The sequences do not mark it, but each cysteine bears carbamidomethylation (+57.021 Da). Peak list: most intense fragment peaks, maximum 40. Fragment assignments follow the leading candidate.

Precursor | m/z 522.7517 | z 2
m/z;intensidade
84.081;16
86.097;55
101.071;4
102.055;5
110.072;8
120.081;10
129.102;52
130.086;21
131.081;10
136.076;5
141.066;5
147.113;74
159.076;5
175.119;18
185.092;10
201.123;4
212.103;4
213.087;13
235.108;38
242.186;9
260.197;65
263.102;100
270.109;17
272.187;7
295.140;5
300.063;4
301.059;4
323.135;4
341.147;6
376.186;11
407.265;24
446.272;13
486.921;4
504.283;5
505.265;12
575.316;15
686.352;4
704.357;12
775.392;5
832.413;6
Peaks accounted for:
* 175.119 = y1 +R
* 446.272 = y4 +SAI
* 575.316 = y5 +E
* 704.357 = y6 +E
* 775.392 = y7 +A
* 832.413 = y8 +G
* 213.087 = b2 +[Delta:H(2)C(2)]-EG
* 270.109 = b3 +G
* 341.147 = b4 +A
* 686.352 = y6-H2O
* 323.135 = b4-H2O
* 185.092 = a2
* 86.097 = imm L/I
* 102.055 = imm E
Best match: [Delta:H(2)C(2)]-EGGAEESAIR (good)
Precursor mass error: +0.5 ppm
Explained intensity: 26%
Cleavages seen: 6 of 9
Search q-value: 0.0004
Source protein: SEC24 homolog C, COPII coat complex component (Sec24c, G3X972)
Location: 539-548
Organism: Mus musculus
Stretches of unproven order: E1-G2, S7-I9

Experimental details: Species: Mus musculus. The study asks whether glycolipid- and galectin-driven (GL-Lect) endocytosis operates in mouse intestinal enterocytes. Galectins in jejunum enterocyte lysates were enriched with lactose beads and identified by MS. His-tagged galectin-3 bound to jejunum (versus PBS alone) was pulled down with Ni-NTA to identify its binding partners. Recorded for this sample: strain: C57BL/6; material: jejunum enterocytes. Peptides were generated by digestion with trypsin. Precursor fragmentation: HCD.